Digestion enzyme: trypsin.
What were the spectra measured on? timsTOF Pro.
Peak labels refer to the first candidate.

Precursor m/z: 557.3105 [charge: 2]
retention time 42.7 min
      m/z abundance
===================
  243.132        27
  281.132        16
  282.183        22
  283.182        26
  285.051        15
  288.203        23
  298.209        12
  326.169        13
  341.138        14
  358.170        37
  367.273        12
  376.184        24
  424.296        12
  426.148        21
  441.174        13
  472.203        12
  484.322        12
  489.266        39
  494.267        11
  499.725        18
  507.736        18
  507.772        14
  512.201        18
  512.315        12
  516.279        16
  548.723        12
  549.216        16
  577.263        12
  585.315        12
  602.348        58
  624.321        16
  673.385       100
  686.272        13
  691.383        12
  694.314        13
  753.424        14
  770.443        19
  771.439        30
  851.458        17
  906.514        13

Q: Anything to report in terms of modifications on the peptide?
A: No, none.

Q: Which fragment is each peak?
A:
376.184,y3 +NDK
489.266,y4 +I
602.348,y5 +L
673.385,y6 +A
770.443,y7 +P
243.132,b2 +LE
358.170,y3-H2O
585.315,y5-NH3
753.424,y7-NH3
326.169,b3-H2O
494.267,b5-H2O
282.183,internal PAL
298.209,internal ALI

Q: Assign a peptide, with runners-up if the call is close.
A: {"LETPALINDK": "99%"}

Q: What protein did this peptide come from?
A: Plasminogen (A0A8C7VDQ1, Oncorhynchus mykiss), residues 681 to 690; the same sequence is also encoded elsewhere (other genes: 9).

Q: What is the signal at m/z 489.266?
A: The peak at m/z 489.266 comes from y4, that is, the last 4 residues (INDK), charge 1+.

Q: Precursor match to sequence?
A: Calculated m/z: 557.3111; error: -1.2 ppm.